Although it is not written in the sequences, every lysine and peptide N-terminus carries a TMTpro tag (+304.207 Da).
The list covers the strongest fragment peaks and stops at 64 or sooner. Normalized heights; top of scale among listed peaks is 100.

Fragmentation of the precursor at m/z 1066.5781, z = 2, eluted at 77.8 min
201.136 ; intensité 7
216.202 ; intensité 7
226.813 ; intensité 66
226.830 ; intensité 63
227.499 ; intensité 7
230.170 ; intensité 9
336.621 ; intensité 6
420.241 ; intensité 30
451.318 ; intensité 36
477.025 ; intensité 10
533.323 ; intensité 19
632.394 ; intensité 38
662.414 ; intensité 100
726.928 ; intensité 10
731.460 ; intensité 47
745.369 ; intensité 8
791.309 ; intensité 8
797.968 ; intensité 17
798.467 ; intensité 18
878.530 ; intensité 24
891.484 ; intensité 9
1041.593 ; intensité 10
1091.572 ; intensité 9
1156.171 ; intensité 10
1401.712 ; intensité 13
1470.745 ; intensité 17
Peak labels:
420.241  b1
451.318  y1
533.323  b2
632.394  b3
662.414  y3
731.460  b4
878.530  b5
891.484  y6
1041.593  b6
1091.572  y8
1401.712  y10
1470.745  b11
Assignment: DIVVFYAEGGDPNK
ID confidence: 0.99
Elemental formula: C85[13C]14H152N18[15N]4O29
Bonds covered: 9 of 13
Protein: Adventurous gliding motility protein U (B9G79_14345, A0A1Z3NB59)
Residues: 331-344
Organism: Bdellovibrio bacteriovorus
Precursor neutral mass: 2131.142 Da
Residues the ladder does not order: A7-E8, G9-D11, P12-N13

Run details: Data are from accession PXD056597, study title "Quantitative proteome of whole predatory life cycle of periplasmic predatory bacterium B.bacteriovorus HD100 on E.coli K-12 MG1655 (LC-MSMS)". The material is from Bdellovibrio bacteriovorus HD100. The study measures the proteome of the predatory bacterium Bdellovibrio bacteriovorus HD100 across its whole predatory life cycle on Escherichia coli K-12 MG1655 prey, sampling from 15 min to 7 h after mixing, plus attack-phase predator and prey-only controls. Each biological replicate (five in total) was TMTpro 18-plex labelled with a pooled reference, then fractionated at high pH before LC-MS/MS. enzyme=trypsin. Run on Orbitrap Fusion Lumos.